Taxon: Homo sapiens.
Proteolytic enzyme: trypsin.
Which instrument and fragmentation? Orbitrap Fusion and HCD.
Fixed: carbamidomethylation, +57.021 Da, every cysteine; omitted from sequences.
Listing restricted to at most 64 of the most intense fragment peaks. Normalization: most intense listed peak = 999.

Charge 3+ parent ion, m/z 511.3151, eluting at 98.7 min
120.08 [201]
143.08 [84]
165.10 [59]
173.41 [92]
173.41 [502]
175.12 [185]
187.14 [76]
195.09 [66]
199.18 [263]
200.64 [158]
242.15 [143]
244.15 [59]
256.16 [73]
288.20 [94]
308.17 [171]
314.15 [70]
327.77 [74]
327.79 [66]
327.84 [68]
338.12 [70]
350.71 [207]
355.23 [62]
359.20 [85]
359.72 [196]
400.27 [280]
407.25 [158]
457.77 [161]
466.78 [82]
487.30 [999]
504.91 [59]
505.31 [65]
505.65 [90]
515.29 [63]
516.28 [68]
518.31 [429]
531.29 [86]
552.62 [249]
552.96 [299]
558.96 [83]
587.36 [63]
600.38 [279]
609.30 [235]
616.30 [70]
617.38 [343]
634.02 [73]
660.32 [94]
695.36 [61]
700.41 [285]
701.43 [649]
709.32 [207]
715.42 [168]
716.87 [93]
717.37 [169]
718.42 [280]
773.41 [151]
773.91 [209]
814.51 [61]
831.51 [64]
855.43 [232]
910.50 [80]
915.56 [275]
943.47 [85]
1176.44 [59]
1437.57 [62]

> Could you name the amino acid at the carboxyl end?
It is lysine (K).

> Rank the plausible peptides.
* HGLPLVTLTLPSRK: 0.99

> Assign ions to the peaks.
y4 487.30
y4²⁺ 244.15
y5 600.38
y6 701.43
y7 814.51
y8 915.56
b2 195.09
b3 308.17
b5 518.31
b6 617.38
b7 718.42
b7²⁺ 359.72
b8 831.51
b9²⁺ 466.78
b7-H2O 700.41
b7-H2O²⁺ 350.71
b8-H2O²⁺ 407.25
b9-H2O²⁺ 457.77
precursor-H2O³⁺ 505.31
precursor-H2O³⁺ isotope 505.65

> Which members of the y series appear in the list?
y4, y5, y6, y7 and y8.

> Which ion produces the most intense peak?
The peak at m/z 487.30 is the ion y4, which here means the last 4 residues (PSRK), charge 1+.

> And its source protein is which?
Calcium uniporter regulatory subunit MCUb, mitochondrial (MCUB, Q9NWR8), residues 66 to 79.